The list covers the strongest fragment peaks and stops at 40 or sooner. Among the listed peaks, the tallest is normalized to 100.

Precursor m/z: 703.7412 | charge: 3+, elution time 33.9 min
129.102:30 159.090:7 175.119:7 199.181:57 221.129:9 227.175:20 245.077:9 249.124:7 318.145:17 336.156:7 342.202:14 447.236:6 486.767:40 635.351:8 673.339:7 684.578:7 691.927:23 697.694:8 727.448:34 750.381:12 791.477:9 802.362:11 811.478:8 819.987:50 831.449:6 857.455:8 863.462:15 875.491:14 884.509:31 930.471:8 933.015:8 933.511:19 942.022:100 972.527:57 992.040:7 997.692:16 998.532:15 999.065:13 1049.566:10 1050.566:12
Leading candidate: LLDEGQAGDNVGLLLRGLKK [90%]
Formula: C92H161N27O29
Calculated mass: 2108.1954 Da
Mass error: +3.0 ppm
Source protein: Elongation factor Tu (tuf, B2UQY9)
Position in protein: 265-284
Neutral mass: 2108.202 Da
Peak annotations: 942.02: y18 2+ | 199.18: a2 | 819.99: y16 2+ | 727.45: y14 2+ | 884.51: y17 2+ | 129.10: y1-H2O | 691.93: y13 2+ | 227.18: b2 | 933.51: y18-NH3 2+ | 997.69: y9 | 342.20: b3 | 791.48: y15 2+ | 245.08: internal-DE | 933.02: y18-H2O 2+ | 811.48: y16-NH3 2+

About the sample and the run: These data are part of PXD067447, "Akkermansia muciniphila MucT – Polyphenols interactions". The biological source of the sample is Akkermansia muciniphila ATCC BAA-835. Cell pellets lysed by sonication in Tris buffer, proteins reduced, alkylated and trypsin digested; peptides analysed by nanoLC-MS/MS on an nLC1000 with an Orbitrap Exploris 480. Sample details: strain: MucT (ATCC BAA-835); material: cells; medium: basal medium; treatment: vehicle control; time: 21 h. Proteins were cut into peptides with trypsin. Measured on Orbitrap Exploris 480 (HCD).